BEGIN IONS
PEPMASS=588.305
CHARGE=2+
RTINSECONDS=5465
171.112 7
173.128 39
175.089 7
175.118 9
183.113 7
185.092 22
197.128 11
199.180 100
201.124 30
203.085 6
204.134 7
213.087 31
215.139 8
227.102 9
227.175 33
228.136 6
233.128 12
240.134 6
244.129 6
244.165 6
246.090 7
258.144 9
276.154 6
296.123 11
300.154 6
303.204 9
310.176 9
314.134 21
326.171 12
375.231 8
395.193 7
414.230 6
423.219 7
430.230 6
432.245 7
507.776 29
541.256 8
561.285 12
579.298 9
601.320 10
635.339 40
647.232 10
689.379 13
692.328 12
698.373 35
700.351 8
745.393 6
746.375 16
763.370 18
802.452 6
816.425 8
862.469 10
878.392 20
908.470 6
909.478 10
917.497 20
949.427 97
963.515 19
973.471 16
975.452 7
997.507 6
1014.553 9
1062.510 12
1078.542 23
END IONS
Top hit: IIADAMEEVGK
Certainty: 99%
Modifications: none
Chemical formula: C50H86N12O18S
Calculated mass: 1174.5904 Da
Cleavages seen: 9 of 10
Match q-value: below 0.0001
Source protein: Chaperonin GroEL (groEL, O67943)
Position in protein: 161-171
Taxon: Aquifex aeolicus
Stretches of unproven order: G10-K11
Peaks accounted for: 199.180 -> a2, 204.134 -> y2, 227.175 -> b2, 300.154 -> IAD internal, 303.204 -> y3, 414.230 -> y4-H2O, 432.245 -> y4, 561.285 -> y5, 579.298 -> prec-H2O++, 692.328 -> y6, 763.370 -> y7, 878.392 -> y8, 949.427 -> y9, 1062.510 -> y10

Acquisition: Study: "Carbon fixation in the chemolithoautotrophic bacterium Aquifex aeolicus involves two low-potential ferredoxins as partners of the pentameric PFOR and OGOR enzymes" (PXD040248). Sample from Aquifex aeolicus. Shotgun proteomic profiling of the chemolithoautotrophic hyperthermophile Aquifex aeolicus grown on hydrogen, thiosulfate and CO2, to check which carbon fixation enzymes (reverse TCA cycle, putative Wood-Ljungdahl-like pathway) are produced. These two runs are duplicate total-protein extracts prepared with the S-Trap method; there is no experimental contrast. The sample: strain: VF5; material: cells; medium: SME mineral medium with thiosulfate under H2/CO2; time: late exponential phase; extract: total protein extract (5% SDS), S-Trap digestion. The proteins had been digested by trypsin. Mass spectrometer: Q Exactive. Fragmentation method: HCD.